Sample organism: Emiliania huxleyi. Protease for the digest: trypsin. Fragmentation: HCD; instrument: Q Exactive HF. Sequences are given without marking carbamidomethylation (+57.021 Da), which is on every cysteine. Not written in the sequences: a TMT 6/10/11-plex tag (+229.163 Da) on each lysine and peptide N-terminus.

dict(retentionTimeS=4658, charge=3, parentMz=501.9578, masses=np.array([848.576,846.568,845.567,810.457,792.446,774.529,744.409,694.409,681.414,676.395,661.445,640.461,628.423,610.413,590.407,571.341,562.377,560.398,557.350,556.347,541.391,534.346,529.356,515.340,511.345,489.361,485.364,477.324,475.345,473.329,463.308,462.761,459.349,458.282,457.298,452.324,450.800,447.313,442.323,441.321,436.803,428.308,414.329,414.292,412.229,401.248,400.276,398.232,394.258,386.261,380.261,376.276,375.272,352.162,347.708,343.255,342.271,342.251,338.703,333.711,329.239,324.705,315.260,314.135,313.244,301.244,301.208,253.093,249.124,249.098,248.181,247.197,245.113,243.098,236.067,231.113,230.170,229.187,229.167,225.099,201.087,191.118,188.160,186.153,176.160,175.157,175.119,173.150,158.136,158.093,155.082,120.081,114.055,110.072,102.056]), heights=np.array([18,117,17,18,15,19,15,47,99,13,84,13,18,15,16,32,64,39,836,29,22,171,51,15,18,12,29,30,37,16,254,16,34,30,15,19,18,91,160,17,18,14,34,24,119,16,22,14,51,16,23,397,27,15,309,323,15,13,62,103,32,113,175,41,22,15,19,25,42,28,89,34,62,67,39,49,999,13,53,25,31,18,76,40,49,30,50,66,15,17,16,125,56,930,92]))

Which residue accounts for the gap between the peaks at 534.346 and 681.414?
The gap is 147.068, which matches phenylalanine (F), residue mass 147.068.

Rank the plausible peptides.
IVDHEFASK
Certainty: almost certain

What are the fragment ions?
y1 = 376.276; y2 = 463.308; y3 = 534.346; y4 = 681.414; y5 = 810.457; b1 = 343.255; b2 = 442.323; b3 = 557.350; b4 = 694.409; b4(2+) = 347.708; b5(2+) = 412.229; y5-18 = 792.446; b4-18 = 676.395; b4-18(2+) = 338.703; a1 = 315.260; a2 = 414.329; a3 = 529.356; internal DH-28 = 225.099; internal DH = 253.093; internal VDH = 352.162; imm. E = 102.056; imm. H = 110.072; imm. F = 120.081; whole tag = 230.170

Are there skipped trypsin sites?
None.